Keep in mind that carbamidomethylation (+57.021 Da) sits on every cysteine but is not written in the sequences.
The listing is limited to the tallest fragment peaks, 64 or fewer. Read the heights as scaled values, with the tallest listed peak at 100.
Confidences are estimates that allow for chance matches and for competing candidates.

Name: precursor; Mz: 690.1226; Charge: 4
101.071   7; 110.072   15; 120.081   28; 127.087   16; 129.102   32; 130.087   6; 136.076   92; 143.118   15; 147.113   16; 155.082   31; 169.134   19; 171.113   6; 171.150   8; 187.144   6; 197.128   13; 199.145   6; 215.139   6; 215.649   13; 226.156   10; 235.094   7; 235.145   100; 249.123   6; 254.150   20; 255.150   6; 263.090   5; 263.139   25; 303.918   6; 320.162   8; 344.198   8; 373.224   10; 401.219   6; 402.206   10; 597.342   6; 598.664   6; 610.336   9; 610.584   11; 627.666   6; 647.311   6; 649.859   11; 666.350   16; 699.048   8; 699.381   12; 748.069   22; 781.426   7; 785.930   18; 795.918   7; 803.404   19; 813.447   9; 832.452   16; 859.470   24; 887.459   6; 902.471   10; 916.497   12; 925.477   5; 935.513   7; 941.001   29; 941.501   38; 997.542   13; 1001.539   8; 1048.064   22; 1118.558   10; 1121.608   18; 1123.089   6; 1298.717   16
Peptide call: VYGPVFTLYFGSKPTVVVHGYEAVK
Confidence in the match: high
Modified residues: none | Share of listed intensity explained: 86% | Bond coverage: 15 of 24
Marked peaks:
147.113,y1
666.350,y6
803.404,y7
402.206,y7++
902.471,y8
1001.539,y9
401.219,y11+++
1298.717,y12
649.859,y12++
785.930,y15++
859.470,y16++
941.001,y17++
627.666,y17+++
997.542,y18++
1048.064,y19++
699.048,y19+++
1121.608,y20++
748.069,y20+++
813.447,y22+++
610.336,y22++++
832.452,y23+++
263.139,b2
320.162,b3
129.102,y1-H2O
130.087,y1-NH3
235.145,a2
127.087,int. GP-CO
143.118,int. AV-CO
155.082,int. GP
169.134,int. PV-CO
171.113,int. AV
171.150,int. VV-CO
187.144,int. TL-CO
197.128,int. PV
199.145,int. VV
215.139,int. TL
226.156,int. KP
249.123,int. FT
254.150,int. GPV
344.198,int. PVF
110.072,imm H
120.081,imm F
136.076,imm Y
610.584,y22++++ isotope
699.381,y19+++ isotope
941.501,y17++ isotope

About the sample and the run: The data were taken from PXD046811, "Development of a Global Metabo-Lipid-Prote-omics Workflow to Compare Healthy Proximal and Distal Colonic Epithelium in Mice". The sample was obtained from Mus musculus. The sample: genotype: wild type; health: healthy. The proteins underwent trypsin digestion. These are HCD spectra acquired on Q Exactive HF-X.